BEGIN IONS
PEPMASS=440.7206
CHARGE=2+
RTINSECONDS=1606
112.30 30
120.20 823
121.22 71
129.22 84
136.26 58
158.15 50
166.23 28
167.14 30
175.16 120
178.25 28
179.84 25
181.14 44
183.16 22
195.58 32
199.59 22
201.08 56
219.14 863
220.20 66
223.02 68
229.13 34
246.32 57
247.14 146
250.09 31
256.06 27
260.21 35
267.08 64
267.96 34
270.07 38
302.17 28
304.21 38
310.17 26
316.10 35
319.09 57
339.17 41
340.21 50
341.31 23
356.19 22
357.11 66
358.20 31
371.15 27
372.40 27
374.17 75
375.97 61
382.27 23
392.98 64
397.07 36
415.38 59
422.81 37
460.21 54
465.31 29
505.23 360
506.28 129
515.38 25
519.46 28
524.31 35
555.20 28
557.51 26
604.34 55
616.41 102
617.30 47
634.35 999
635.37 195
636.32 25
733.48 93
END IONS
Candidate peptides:
1. FVEMQAR, very strong, 99%
Modified residues: none; Molecular formula: C38H61N11O11S; Monoisotopic mass: 879.4273 Da; Bonds covered: 6 of 6; From protein: Tryptophan--tRNA ligase (trpS, Q8RP97); Stretches of unproven order: none
Peak assignments:
y1-NH3	158.15
y1	175.16
a2	219.14
y2	246.32
b2	247.14
y3	374.17
y4	505.23
y4 13C	506.28
y5-H2O	616.41
y5	634.35
y6	733.48

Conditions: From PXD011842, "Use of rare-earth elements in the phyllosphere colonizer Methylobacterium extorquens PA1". The sample comes from Methylorubrum extorquens PA1. Cells lysed in 8 M urea by sonication, reduced with TCEP, alkylated with iodoacetamide, trypsin-digested, C18-desalted; nanoLC on a 50 cm EASY-Spray C18 column, Orbitrap Fusion DDA top-speed with HCD and ion-trap MS2. Recorded for this sample: strain: PA1; material: bacterial cells. Digestion was done with trypsin. Precursors were fragmented using HCD; instrument: Orbitrap Fusion. Fragments were measured at unit resolution, so match them within 0.5 m/z.